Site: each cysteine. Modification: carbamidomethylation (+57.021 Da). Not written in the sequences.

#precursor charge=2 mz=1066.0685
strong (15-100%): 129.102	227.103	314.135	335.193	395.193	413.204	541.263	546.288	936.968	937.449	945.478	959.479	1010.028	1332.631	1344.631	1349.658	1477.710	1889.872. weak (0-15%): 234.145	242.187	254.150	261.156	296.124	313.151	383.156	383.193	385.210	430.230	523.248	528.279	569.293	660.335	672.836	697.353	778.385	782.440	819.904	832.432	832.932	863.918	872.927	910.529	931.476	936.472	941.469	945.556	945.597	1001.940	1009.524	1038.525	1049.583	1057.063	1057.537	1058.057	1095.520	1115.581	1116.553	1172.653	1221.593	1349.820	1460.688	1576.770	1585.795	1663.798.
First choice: IKPESVQPHRPTTNPNTSK (99%)
Mods: none; Monoisotopic mass: 2130.1182 Da; Protein: Cysteine and glycine-rich protein 2 (CSRP2, Q16527); Measured neutral mass: 2130.122 Da; Residues whose order the peaks leave open: P3-E4, S5-Q7, P8-H9, P11-T13, P15-N16, S18-K19
Identified fragments: 234.145: y2 +SK | 335.193: y3 +T | 546.288: y5 +PN | 660.335: y6 +N | 959.479: y9 +PTT | 1115.581: y10 +R | 832.432: y15++ | 945.478: y17++ +PE | 1009.524: y18++ +K | 242.187: b2 +IK | 782.440: b7 | 1172.653: b10 +PHR | 129.102: y1-H2O | 528.279: y5-H2O | 941.469: y9-H2O | 936.472: y17-H2O++ | 936.968: y17-NH3++ | 1057.063: precursor-H2O++ | 296.124: int. PES-H2O | 313.151: int. TNP | 314.135: int. PES | 413.204: int. PESV | 541.263: int. PESVQ | 832.932: y15++ M+1 | 1010.028: y18++ M+1

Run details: This one is from Homo sapiens. Recorded for this sample: clinical group: histologically normal; time: fetal; material: placenta; extract: basic reversed-phase peptide fractionation; method: basic reversed-phase fractionation, LTQ Orbitrap Elite; fraction: 14. The method of fragmentation was HCD.